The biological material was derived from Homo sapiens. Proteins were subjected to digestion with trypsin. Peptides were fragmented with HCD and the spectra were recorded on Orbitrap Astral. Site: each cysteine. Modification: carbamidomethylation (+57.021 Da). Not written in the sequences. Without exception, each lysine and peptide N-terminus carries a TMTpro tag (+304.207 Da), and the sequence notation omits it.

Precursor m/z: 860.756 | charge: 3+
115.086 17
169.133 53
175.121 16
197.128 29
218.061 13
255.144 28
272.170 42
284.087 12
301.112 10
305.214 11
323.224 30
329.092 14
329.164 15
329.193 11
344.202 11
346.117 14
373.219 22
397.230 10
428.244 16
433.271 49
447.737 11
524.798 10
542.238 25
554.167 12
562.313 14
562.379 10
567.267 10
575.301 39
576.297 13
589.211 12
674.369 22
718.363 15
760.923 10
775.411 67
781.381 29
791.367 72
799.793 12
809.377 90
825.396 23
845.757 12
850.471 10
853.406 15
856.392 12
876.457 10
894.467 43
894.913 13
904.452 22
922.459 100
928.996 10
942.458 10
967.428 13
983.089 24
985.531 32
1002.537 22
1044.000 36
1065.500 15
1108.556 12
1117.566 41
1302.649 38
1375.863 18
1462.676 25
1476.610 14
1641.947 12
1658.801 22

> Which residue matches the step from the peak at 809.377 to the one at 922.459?
The two peaks differ by 113.082; this matches leucine or isoleucine (L/I), residue mass 113.084.

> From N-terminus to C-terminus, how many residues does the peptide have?
20 residues in total.

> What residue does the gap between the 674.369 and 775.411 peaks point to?
The distance between the peaks is 101.042, which fits the residue mass of threonine (T), 101.048.

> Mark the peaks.
169.13 (int. PV-CO); 175.12 (y1); 197.13 (int. PV); 218.06 (int. CG); 255.14 (y2-NH3); 272.17 (y2); 301.11 (int. GQD); 305.21 (intact tag); 346.12 (int. CGQ); 373.22 (y3); 433.27 (b1); 542.24 (int. PVCGQ); 562.31 (b2); 575.30 (y5); 674.37 (y6); 775.41 (y7); 781.38 (y14++); 791.37 (b4-H2O); 809.38 (b4); 894.47 (a5); 904.45 (b5-H2O); 922.46 (b5); 1002.54 (y9); 1065.50 (y19-H2O++); 1117.57 (y10); 1302.65 (y12); 1462.68 (y13); 1658.80 (y15)

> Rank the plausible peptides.
QECSIPVCGQDQVTVAMTPR (near certain)

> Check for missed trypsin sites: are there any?
It has none.

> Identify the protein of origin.
Prothrombin (F2, P00734), residues 179 to 198.

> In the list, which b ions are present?
b1, b2, b4 and b5.